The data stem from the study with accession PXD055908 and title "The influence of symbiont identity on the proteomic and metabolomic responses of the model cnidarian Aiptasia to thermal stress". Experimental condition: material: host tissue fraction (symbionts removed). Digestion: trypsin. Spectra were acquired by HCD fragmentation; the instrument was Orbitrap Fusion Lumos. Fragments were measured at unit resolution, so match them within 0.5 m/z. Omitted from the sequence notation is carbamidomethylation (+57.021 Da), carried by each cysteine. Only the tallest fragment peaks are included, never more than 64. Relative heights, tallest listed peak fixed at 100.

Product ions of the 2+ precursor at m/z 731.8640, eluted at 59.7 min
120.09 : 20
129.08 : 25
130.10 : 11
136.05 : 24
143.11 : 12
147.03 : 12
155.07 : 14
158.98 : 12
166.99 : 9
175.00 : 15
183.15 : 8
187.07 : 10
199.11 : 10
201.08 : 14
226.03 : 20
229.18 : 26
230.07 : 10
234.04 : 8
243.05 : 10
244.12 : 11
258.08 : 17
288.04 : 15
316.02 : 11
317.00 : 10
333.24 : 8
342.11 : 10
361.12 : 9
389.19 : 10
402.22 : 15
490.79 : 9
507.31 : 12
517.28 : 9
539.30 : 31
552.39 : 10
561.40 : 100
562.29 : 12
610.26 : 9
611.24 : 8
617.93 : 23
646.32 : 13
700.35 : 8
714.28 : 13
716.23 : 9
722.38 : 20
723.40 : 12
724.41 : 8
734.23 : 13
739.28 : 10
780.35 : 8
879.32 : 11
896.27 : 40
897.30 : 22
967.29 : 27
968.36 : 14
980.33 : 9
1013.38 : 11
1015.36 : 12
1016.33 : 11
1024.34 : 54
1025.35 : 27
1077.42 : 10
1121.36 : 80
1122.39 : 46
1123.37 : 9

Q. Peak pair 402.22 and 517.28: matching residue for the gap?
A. Taking the difference yields 115.06, in agreement with aspartate (D), residue mass 115.03.

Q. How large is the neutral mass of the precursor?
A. 1461.713 Da; that is (m/z − 1.00728) times 2.

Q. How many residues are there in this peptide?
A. Residue count: 13.

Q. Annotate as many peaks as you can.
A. 175.00 y1 | 288.04 y2 | 402.22 y3 | 517.28 y4 | 646.32 y5 | 896.27 y7 | 967.29 y8 | 1024.34 y9 | 1121.36 y10 | 561.40 y10++ | 617.93 y11++ | 342.11 b3 | 716.23 y6-NH3 | 201.08 a2 | 136.05 imm. Y | 897.30 y7 iso1 | 968.36 y8 iso1 | 1025.35 y9 iso1 | 1122.39 y10 iso1

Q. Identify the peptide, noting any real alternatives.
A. IDLPGAYSEDNIR
Posterior probability: 0.99

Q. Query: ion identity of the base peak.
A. m/z 561.40 is labelled y10++, which refers to the last 10 residues (PGAYSEDNIR), charge 2+.